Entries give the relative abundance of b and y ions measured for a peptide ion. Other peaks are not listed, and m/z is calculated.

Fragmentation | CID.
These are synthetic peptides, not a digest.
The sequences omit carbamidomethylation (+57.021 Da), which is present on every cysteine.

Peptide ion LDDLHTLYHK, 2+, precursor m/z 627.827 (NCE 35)
229.118 (I=6) b2
284.172 (I=15) y2
331.187 (I=1) y5++
344.145 (I=47) b3
348.172 (I=2) b6++
399.716 (I=13) y6++
447.235 (I=48) y3
456.259 (I=29) y7++
457.229 (I=8) b4
486.245 (I=1) b8++
513.772 (I=100) y8++
554.775 (I=37) b9++
560.319 (I=21) y4
571.285 (I=30) y9++
594.288 (I=40) b5
661.367 (I=65) y5
695.336 (I=18) b6
798.426 (I=69) y6
808.420 (I=20) b7
911.510 (I=14) y7
971.483 (I=35) b8
1026.537 (I=10) y8
1108.542 (I=37) b9
1141.564 (I=3) y9

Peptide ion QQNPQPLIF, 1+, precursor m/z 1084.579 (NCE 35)
371.167 (I=2) b3
392.254 (I=1) y3
468.220 (I=3) b4
489.307 (I=31) y4
596.279 (I=15) b5
617.366 (I=3) y5
693.331 (I=1) b6
714.419 (I=63) y6
806.416 (I=12) b7
828.461 (I=22) y7
919.500 (I=100) b8
956.520 (I=1) y8

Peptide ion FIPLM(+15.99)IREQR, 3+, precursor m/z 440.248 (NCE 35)
175.119 (I=1) y1
216.614 (I=1) y3++
261.160 (I=100) b2
294.664 (I=1) y4++
303.178 (I=2) y2
351.206 (I=1) y5++
358.213 (I=1) b3
424.724 (I=1) y6++
432.220 (I=3) y3
481.266 (I=3) y7++
508.784 (I=1) b8++
586.334 (I=2) y9++
588.321 (I=1) y4
618.332 (I=1) b5
701.405 (I=1) y5
731.416 (I=1) b6
887.517 (I=1) b7

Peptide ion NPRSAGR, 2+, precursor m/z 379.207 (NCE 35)
175.119 (I=44) y1
212.103 (I=11) b2
228.122 (I=1) b4++
232.140 (I=26) y2
263.640 (I=2) b5++
273.659 (I=74) y5++
292.151 (I=17) b6++
303.178 (I=25) y3
322.185 (I=89) y6++
368.204 (I=15) b3
390.210 (I=100) y4
455.236 (I=10) b4
526.273 (I=15) b5
546.311 (I=3) y5
583.295 (I=66) b6
643.363 (I=2) y6

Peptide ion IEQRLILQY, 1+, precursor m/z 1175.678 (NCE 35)
371.193 (I=1) b3
423.224 (I=1) y3
527.294 (I=7) b4
536.308 (I=1) y4
640.378 (I=3) b5
649.392 (I=1) y5
753.462 (I=5) b6
805.493 (I=3) y6
866.546 (I=8) b7
933.552 (I=100) y7
994.604 (I=22) b8
1062.594 (I=1) y8

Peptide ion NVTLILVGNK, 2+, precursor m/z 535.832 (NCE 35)
214.119 (I=20) b2
261.156 (I=6) y2
315.166 (I=4) b3
318.177 (I=16) y3
322.211 (I=1) y6++
378.753 (I=1) y7++
417.246 (I=15) y4
428.250 (I=6) b4
429.276 (I=3) y8++
478.811 (I=2) y9++
530.330 (I=6) y5
541.334 (I=7) b5
643.414 (I=20) y6
654.419 (I=12) b6
753.487 (I=19) b7
756.498 (I=16) y7
810.508 (I=14) b8
857.545 (I=100) y8
924.551 (I=2) b9
956.614 (I=1) y9

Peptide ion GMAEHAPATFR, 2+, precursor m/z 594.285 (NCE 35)
175.119 (I=4) y1
189.069 (I=4) b2
260.106 (I=5) b3
263.608 (I=1) b5++
296.166 (I=1) y5++
299.126 (I=1) b6++
322.187 (I=4) y2
347.652 (I=1) b7++
389.149 (I=7) b4
400.214 (I=37) y7++
423.235 (I=6) y3
464.735 (I=12) y8++
494.272 (I=6) y4
500.254 (I=32) y9++
507.229 (I=1) b10++
526.208 (I=45) b5
591.325 (I=3) y5
597.245 (I=1) b6
662.362 (I=100) y6
694.298 (I=2) b7
765.335 (I=3) b8
799.421 (I=57) y7
866.383 (I=3) b9
928.464 (I=9) y8
999.501 (I=6) y9
1013.451 (I=5) b10

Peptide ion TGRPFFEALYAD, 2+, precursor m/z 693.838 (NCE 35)
205.082 (I=1) y2
315.178 (I=2) b3
353.687 (I=1) b6++
368.145 (I=9) y3
412.230 (I=1) b4
418.208 (I=1) b7++
453.727 (I=2) b8++
481.229 (I=2) y4
510.269 (I=15) b9++
552.266 (I=2) y5
559.299 (I=1) b5
591.801 (I=81) b10++
614.803 (I=1) y10++
627.319 (I=100) b11++
643.314 (I=1) y11++
681.309 (I=1) y6
706.367 (I=3) b6
828.377 (I=1) y7
835.410 (I=5) b7
906.447 (I=8) b8
975.446 (I=1) y8
1019.531 (I=33) b9
1072.499 (I=2) y9
1182.594 (I=13) b10
1228.600 (I=1) y10
1253.631 (I=1) b11